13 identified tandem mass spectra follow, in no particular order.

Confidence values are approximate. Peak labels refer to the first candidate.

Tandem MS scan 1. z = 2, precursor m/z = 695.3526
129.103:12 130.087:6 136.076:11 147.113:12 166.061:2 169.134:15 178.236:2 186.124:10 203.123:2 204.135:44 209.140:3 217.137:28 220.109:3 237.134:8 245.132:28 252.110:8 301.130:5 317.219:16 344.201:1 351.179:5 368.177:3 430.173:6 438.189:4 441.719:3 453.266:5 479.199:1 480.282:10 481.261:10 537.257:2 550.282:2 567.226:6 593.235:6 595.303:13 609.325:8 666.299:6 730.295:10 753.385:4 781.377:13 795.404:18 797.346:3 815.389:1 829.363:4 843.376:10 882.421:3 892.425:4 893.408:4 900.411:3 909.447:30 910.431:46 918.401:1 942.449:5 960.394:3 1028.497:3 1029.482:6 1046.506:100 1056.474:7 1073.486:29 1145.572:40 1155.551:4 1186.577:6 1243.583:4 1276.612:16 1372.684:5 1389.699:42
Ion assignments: y1 (147.113), y2 (204.135), y3 (317.219), y4 (480.282), y5 (609.325), y6 (795.404), y7 (909.447), y8 (1046.506), y9 (1145.572), y10 (1276.612), b2 (245.132), b3 (344.201), b4 (481.261), b5 (595.303), b6 (781.377), b7 (910.431), b8 (1073.486), b9 (1186.577), b10 (1243.583), y1-H2O (129.103), y1-NH3 (130.087), y2-H2O (186.124), y8-H2O (1028.497), y8-NH3 (1029.482), a2 (217.137), a4 (453.266), a6 (753.385), precursor (1389.699), int. VH-CO (209.140), int. VH (237.134), int. HN (252.110), int. NW (301.130), int. VHN (351.179), int. MVH (368.177), int. NWE (430.173), int. HNW (438.189), int. VHNW (537.257), int. NWEY (593.235), imm(Y) (136.076)
Likeliest peptide: LMVHNWEYLGK
Probability: 99%
Formula: C65H96N16O16S
Calculated mass: 1388.6911 Da

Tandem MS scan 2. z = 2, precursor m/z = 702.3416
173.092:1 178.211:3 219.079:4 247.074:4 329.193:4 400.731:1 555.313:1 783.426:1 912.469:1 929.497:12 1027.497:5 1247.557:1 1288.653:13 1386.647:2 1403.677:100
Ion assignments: y3 (329.193), y7++ (400.731), y8 (929.497), y11 (1288.653), b2 (247.074), y7-NH3 (783.426), y8-NH3 (912.469), y9-NH3 (1027.497), a2 (219.079), precursor (1403.677)
Likeliest peptide: DMIDEALMRPGR
Probability: 90%
Formula: C57H98N18O19S2
Calculated mass: 1402.6697 Da

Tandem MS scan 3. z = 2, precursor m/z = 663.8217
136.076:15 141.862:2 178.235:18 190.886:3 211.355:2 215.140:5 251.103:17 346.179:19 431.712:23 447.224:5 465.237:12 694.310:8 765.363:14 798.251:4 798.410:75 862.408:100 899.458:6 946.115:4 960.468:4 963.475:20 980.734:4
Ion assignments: y6 (694.310), y7 (765.363), y8 (862.408), y8++ (431.712), y9 (963.475), b2 (251.103), b4 (465.237), y8-CH4SO (798.410), y9-CH4SO (899.458), b3-H2O (346.179), b4-H2O (447.224), int. IT (215.140), imm(Y) (136.076)
Likeliest peptide: YSITPASSPM[+15.9949]TR
Probability: 90%
Formula: C56H91N15O20S
Calculated mass: 1325.6286 Da

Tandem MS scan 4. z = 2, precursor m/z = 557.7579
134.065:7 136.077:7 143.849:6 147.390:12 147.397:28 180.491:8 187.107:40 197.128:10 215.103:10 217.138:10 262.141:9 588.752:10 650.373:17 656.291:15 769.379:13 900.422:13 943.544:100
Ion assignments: y2 (262.141), y6 (656.291), y7 (769.379), y8 (900.422), b2 (215.103), a2 (187.107), imm(Y) (136.077)
Likeliest peptide: DVMLSSGYDK
Probability: 90%
Formula: C47H75N11O18S
Calculated mass: 1113.5012 Da

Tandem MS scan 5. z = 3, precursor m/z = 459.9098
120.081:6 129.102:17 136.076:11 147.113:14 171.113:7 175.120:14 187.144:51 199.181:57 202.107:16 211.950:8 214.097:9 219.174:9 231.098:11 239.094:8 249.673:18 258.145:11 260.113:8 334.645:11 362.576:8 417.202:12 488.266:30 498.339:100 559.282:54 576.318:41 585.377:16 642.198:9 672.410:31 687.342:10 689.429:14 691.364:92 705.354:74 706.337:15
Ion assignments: y1 (175.120), y4 (498.339), y4++ (249.673), y5 (585.377), y6 (672.410), b5 (559.282)
Likeliest peptide: RATTEM[+15.9949]SSPLLR
Probability: 90%
Formula: C56H100N18O20S
Calculated mass: 1376.7082 Da

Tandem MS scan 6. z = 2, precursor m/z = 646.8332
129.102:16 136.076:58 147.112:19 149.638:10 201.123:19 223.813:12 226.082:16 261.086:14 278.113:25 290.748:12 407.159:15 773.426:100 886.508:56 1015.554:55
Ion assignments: y7 (773.426), y8 (886.508), y9 (1015.554), b2 (278.113), b3 (407.159), b2-NH3 (261.086), int. SI (201.123), imm(Y) (136.076)
Likeliest peptide: YNELNNSIVAR
Probability: 90%
Formula: C55H89N17O19
Calculated mass: 1291.6521 Da

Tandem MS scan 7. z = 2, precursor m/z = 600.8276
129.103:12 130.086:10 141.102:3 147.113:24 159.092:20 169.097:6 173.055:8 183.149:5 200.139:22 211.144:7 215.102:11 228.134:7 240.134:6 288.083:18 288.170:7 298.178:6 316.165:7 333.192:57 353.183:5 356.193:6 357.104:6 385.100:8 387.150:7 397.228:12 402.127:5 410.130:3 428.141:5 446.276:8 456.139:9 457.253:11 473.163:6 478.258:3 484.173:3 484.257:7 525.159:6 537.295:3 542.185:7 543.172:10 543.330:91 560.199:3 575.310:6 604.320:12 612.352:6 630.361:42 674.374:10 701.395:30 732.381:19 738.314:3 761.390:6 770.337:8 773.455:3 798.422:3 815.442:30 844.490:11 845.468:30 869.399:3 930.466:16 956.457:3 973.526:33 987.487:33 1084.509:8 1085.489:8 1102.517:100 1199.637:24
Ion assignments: y4 (457.253), y5 (604.320), y6 (732.381), y7 (845.468), y8 (973.526), b2 (228.134), b3 (356.193), a2 (200.139)
Likeliest peptide: NIQLQFPNAR
Probability: 99%
Formula: C53H85N17O15
Calculated mass: 1199.6411 Da

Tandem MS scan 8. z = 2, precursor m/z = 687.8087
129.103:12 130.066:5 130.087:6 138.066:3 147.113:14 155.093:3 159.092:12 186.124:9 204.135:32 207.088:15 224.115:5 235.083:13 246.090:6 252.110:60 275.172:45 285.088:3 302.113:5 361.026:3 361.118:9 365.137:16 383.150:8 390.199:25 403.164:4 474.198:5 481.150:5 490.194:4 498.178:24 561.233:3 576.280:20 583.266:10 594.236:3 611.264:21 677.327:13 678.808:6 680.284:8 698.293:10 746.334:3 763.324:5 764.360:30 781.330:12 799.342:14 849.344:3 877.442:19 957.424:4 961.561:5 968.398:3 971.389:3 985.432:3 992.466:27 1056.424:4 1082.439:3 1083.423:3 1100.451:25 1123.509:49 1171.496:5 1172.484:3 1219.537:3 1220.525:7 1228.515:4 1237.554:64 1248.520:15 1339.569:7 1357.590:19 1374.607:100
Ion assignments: y1 (147.113), y2 (204.135), y3 (275.172), y4 (390.199), y5 (576.280), y6 (677.327), y7 (764.360), y8 (877.442), y9 (992.466), y10 (1123.509), y11 (1237.554), b2 (252.110), b3 (383.150), b4 (498.178), b5 (611.264), b6 (698.293), b7 (799.342), b9 (1100.451), b10 (1171.496), b11 (1228.515), y1-H2O (129.103), y1-NH3 (130.087), y2-H2O (186.124), y11-H2O (1219.537), y11-NH3 (1220.525), b2-NH3 (235.083), b3-H2O (365.137), b4-NH3 (481.150), b5-NH3 (594.236), b6-H2O (680.284), b7-H2O (781.330), b8-NH3 (968.398), b9-H2O (1082.439), b9-NH3 (1083.423), a2 (224.115), a5 (583.266), precursor-H2O++ (678.808), precursor (1374.607), int. NM (246.090), int. WD (302.113), int. NMD (361.118), int. TWD (403.164), int. TWDA (474.198), int. STWD (490.194), imm(W) (159.092)
Likeliest peptide: HNMDISTWDAGK
Probability: 99%
Formula: C58H87N17O20S
Calculated mass: 1373.6034 Da

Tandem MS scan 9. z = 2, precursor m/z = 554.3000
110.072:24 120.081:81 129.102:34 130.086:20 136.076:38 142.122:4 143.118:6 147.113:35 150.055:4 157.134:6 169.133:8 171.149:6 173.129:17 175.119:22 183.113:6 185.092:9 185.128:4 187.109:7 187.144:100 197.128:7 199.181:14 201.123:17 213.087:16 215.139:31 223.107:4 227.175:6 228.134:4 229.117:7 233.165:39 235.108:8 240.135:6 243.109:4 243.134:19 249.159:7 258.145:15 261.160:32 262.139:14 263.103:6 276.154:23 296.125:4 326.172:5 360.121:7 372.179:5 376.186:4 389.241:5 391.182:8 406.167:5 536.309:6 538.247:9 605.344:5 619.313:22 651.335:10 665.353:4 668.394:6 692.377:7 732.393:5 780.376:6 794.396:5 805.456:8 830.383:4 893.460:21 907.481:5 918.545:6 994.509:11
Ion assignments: y1 (147.113), y2 (276.154), y3 (391.182), y4 (538.247), y5 (651.335), y5++ (326.172), y6 (780.376), y7 (893.460), b2 (215.139), y1-H2O (129.102), y1-NH3 (130.086), y2-H2O (258.145), b2-H2O (197.128), a2 (187.144), int. IL-CO (199.181), int. IL (227.175), int. IF-CO (233.165), int. FD-CO (235.108), int. LE (243.134), int. IF (261.160), int. FD (263.103), int. IFD (376.186), imm(F) (120.081)
Likeliest peptide: TILEIFDEK
Probability: 99%
Formula: C51H82N10O17
Calculated mass: 1106.5859 Da

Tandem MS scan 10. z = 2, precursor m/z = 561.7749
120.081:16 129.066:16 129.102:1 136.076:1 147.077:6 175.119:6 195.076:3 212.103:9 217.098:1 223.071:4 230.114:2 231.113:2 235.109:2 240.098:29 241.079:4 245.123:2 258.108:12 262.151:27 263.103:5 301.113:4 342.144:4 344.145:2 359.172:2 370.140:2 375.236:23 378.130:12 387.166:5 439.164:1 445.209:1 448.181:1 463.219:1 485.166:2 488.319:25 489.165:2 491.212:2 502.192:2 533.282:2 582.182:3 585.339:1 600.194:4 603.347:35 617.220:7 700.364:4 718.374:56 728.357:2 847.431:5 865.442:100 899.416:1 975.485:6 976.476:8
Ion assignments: y1 (175.119), y2 (262.151), y3 (375.236), y4 (488.319), y5 (603.347), y6 (718.374), y7 (865.442), b2 (258.108), y2-NH3 (245.123), y5-H2O (585.339), y6-H2O (700.364), y7-H2O (847.431), y8-H2O (975.485), y8-NH3 (976.476), b2-H2O (240.098), b3-H2O (387.166), b4-H2O (502.192), b5-H2O (617.220), a2 (230.114), int. FD-CO (235.109), int. FD (263.103), int. DDL (344.145), int. FDD (378.130), int. FDDL (491.212), imm(F) (120.081)
Likeliest peptide: EQFDDLISR
Probability: 99%
Formula: C48H75N13O18
Calculated mass: 1121.5353 Da

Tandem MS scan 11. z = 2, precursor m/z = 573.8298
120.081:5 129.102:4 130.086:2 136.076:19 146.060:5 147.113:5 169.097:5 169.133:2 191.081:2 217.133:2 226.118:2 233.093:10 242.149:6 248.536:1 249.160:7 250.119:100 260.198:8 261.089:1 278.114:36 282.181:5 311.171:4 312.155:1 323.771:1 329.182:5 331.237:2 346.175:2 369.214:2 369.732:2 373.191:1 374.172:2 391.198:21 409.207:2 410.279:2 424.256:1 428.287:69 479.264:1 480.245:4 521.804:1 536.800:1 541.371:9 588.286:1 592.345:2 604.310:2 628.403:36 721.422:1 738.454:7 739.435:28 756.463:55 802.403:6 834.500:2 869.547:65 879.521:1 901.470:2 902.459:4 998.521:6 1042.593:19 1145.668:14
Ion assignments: y1 (147.113), y2 (260.198), y3 (331.237), y4 (428.287), y5 (541.371), y6 (628.403), y7 (756.463), y8 (869.547), b2 (278.114), b3 (391.198), y1-H2O (129.102), y1-NH3 (130.086), y4-H2O (410.279), y7-H2O (738.454), y7-NH3 (739.435), y7-H2O++ (369.732), b2-NH3 (261.089), b3-H2O (373.191), b3-NH3 (374.172), a2 (250.119), int. PA (169.097), int. IQ (242.149), int. LPA (282.181), int. IQS-H2O (311.171), int. IQS (329.182), int. SLPA (369.214), imm(Y) (136.076)
Likeliest peptide: NYIQSLPALK
Probability: 99%
Formula: C53H87N13O15
Calculated mass: 1145.6445 Da

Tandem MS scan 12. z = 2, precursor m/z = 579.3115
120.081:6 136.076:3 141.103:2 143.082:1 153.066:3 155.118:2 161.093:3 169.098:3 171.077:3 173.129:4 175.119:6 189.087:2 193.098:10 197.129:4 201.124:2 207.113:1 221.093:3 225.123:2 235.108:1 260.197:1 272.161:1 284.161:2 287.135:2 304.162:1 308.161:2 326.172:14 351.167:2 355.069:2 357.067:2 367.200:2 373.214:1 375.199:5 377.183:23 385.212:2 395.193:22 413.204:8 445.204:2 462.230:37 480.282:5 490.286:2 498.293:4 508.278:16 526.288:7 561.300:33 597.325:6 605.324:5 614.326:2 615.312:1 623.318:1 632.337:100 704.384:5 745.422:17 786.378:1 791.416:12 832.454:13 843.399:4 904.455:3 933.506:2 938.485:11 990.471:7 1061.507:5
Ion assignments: y1 (175.119), y2 (304.162), y3 (375.199), y4 (462.230), y5 (561.300), y6 (632.337), y7 (745.422), y7++ (373.214), y8 (832.454), y9 (933.506), b2 (225.123), b3 (326.172), b4 (413.204), b5 (526.288), b6 (597.325), y2-NH3 (287.135), y4-NH3 (445.204), y6-H2O (614.326), y6-NH3 (615.312), b2-H2O (207.113), b3-H2O (308.161), b4-H2O (395.193), b5-H2O (508.278), a2 (197.129), a4 (385.212), a5 (498.293), int. TS-CO (161.093), int. TS-H2O (171.077), int. SI-CO (173.129), int. TS (189.087), int. SI (201.124), int. SIA (272.161)
Likeliest peptide: [-17.0265]-QITSIAVSAER
Probability: 99%
Formula: C49H84N14O18
Calculated mass: 1156.6088 Da

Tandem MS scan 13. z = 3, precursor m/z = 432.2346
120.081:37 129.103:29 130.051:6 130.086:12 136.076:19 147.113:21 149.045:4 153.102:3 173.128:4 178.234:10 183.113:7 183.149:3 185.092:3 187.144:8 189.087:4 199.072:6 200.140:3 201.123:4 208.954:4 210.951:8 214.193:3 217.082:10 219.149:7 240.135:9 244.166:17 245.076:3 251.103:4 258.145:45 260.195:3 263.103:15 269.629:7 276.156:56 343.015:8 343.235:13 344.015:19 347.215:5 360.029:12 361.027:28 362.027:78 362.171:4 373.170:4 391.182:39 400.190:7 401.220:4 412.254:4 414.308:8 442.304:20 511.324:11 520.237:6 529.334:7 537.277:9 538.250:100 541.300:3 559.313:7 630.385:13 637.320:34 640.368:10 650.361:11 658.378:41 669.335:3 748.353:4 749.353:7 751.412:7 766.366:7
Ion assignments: y1 (147.113), y2 (276.156), y3 (391.182), y4 (538.250), y4++ (269.629), y5 (637.320), y6 (766.366), b3 (343.235), b4 (442.304), b5 (529.334), b6 (658.378), y1-H2O (129.103), y1-NH3 (130.086), y2-H2O (258.145), y3-H2O (373.170), y4-H2O (520.237), y6-H2O (748.353), b5-H2O (511.324), b6-H2O (640.368), a2 (214.193), a4 (414.308), a6 (630.385), int. TV-CO (173.128), int. TV-H2O (183.113), int. SE-CO (189.087), int. SE-H2O (199.072), int. TV (201.123), int. SE (217.082), int. DE (245.076), int. FD (263.103), int. VFD (362.171), imm(F) (120.081)
Likeliest peptide: KLTVSEVFDEK
Probability: 99%
Formula: C58H95N13O20
Calculated mass: 1293.6816 Da

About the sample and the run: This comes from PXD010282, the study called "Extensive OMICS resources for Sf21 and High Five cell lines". Species in the dataset: Spodoptera frugiperda and Trichoplusia ni. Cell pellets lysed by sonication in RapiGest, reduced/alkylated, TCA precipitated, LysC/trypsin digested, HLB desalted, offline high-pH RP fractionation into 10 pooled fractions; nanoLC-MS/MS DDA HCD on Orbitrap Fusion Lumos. Protease: trypsin. Processing: isotope clusters collapsed and converted to charge 1; other peaks left as measured.